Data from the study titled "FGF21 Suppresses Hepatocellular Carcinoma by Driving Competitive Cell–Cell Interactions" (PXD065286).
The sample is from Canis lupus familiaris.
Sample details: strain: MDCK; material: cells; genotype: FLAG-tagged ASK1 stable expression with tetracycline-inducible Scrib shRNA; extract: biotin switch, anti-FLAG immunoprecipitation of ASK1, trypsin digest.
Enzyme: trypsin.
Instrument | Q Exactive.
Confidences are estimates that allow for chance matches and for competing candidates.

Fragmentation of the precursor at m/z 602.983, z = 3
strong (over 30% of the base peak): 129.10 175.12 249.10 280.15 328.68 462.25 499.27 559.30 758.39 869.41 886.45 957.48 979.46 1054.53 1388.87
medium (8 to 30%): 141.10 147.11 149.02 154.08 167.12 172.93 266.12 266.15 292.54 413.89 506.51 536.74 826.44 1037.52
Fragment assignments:
y1 +R: 175.12
y6: 758.39
y7 +Q: 886.45
y8 +A: 957.48
y9 +P: 1054.53
b2 +QH: 266.12
b4 +PV: 462.25
b5 +P: 559.30
b5 2+: 280.15
b6 2+ +P: 328.68
y4-NH3: 499.27
y7-NH3: 869.41
b2-NH3: 249.10
Candidate: QHPVPPPPAQNQNQVR (0.99)
Mods: none
Monoisotopic mass: 1805.9285 Da
Explained intensity: 64%
Source protein: Zyxin (ZYX, A0A8C0Q2X9)
Protein's organism: Canis lupus
Neutral mass: 1805.927 Da
Order not shown by the fragments: Q1-H2, P3-V4, N11-V15